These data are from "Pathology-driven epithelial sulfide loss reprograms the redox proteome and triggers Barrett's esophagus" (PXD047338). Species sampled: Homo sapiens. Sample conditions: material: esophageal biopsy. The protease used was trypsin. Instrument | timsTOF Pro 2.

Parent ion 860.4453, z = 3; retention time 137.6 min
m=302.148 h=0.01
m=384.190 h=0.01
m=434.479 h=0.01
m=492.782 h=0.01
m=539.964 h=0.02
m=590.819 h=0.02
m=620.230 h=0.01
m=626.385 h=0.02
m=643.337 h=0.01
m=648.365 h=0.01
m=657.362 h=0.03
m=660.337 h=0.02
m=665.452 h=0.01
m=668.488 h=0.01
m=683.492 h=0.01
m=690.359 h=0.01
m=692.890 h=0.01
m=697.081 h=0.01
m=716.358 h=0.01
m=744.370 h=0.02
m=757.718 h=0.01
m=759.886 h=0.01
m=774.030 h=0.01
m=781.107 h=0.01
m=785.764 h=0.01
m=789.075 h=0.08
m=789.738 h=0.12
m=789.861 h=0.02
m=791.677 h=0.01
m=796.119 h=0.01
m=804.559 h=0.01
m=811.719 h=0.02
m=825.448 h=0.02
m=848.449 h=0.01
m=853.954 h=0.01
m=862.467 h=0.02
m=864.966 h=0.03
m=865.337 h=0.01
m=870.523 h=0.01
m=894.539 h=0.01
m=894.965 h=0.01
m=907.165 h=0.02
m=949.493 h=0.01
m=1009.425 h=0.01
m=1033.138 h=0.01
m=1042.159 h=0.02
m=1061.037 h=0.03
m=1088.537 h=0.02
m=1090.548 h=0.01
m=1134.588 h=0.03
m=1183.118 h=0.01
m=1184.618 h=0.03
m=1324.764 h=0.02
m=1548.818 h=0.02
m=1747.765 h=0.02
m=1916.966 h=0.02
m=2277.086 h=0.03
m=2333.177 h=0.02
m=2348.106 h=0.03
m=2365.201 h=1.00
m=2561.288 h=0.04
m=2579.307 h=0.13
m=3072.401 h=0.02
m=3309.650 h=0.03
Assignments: y5 = 657.362, y16^2 = 894.965, y17 = 1916.966, y19^2 = 1061.037, y20^2 = 1134.588, y21 = 2365.201, y21^2 = 1183.118, y21^3 = 789.075, p = 2579.307, int. PFG = 302.148
Interpretation: DVPFGFQTVTSDVNKLSSFYSLK
ID confidence: high, 85%
Other candidates: something unlisted [very low, 15%]
PTMs: none; Chemical formula: C119H179N27O37; Bonds covered: 6 of 22; Order not fixed by the main ion series: D1-V2, G5-F6, T8-S18, F19-K23